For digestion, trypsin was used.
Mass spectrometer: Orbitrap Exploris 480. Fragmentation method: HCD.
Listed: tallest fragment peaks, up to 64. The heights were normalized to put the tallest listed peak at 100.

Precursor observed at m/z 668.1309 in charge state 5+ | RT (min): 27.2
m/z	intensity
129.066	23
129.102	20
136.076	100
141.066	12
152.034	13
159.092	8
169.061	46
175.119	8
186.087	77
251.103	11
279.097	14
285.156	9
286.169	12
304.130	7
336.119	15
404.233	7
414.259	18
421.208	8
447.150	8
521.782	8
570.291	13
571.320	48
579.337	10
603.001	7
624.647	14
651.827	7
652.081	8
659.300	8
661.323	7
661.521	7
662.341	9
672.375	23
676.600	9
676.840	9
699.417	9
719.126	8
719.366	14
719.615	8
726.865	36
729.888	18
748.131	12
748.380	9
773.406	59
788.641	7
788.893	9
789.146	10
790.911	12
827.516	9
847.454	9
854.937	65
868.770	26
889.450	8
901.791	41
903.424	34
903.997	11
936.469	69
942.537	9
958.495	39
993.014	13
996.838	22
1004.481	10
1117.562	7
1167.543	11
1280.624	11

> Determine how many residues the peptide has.
Length: 28 residues.

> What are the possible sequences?
GQYDGLVYRDNALYYSDWSKDKKPEAVR (very high)

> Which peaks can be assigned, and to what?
{"175.119": "y1 +R", "571.320": "y5", "699.417": "y6 +K", "827.516": "y7 +K", "414.259": "y7^2", "942.537": "y8 +D", "579.337": "y10^2 +SK", "672.375": "y11^2 +W", "729.888": "y12^2 +D", "773.406": "y13^2 +S", "854.937": "y14^2 +Y", "570.291": "y14^3", "936.469": "y15^2 +Y", "624.647": "y15^3", "993.014": "y16^2 +L", "662.341": "y16^3", "868.770": "y21^3", "901.791": "y22^3 +V", "958.495": "y24^3 +GL", "996.838": "y25^3 +D", "186.087": "b2 +GQ", "1167.543": "b10", "169.061": "b2-NH3", "447.150": "b4-NH3", "251.103": "internal YS", "279.097": "internal YD", "336.119": "internal YDG", "136.076": "immonium Y", "159.092": "immonium W"}

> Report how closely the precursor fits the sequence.
The theoretical value, m/z 668.1315, yields a relative error of -0.9 ppm.

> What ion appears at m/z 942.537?
The identity of the m/z 942.537 peak is y8: the last 8 residues (DKKPEAVR), charge 1+.